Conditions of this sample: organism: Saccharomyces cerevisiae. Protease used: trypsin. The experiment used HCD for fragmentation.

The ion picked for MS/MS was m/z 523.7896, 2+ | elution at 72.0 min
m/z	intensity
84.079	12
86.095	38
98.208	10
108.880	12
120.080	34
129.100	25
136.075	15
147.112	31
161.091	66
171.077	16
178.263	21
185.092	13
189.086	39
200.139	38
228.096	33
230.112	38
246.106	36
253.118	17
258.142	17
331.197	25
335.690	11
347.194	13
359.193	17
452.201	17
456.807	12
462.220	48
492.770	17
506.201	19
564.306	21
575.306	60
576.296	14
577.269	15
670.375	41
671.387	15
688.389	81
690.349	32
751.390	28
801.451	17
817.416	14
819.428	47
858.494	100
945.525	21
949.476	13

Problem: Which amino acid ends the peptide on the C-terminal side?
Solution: K, lysine.

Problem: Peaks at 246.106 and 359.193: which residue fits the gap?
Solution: Observed 113.087, residue mass 113.084, matched to leucine or isoleucine (L/I).

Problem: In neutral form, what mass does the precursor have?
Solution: In daltons, 1045.565, from (m/z − 1.00728) × 2.

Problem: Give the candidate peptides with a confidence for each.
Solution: TSGLIIDAEK
Confidence: 99%

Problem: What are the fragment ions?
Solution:
- 86.095: immonium L/I
- 147.112: y1
- 161.091: a2
- 171.077: b2-H2O
- 189.086: b2
- 228.096: b3-H2O
- 246.106: b3
- 258.142: y2-H2O
- 331.197: a4
- 335.690: y6-H2O 2+
- 347.194: y3
- 359.193: b4
- 462.220: y4
- 575.306: y5
- 670.375: y6-H2O
- 688.389: y6
- 858.494: y8
- 945.525: y9

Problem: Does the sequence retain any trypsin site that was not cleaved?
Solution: Missed sites: 0.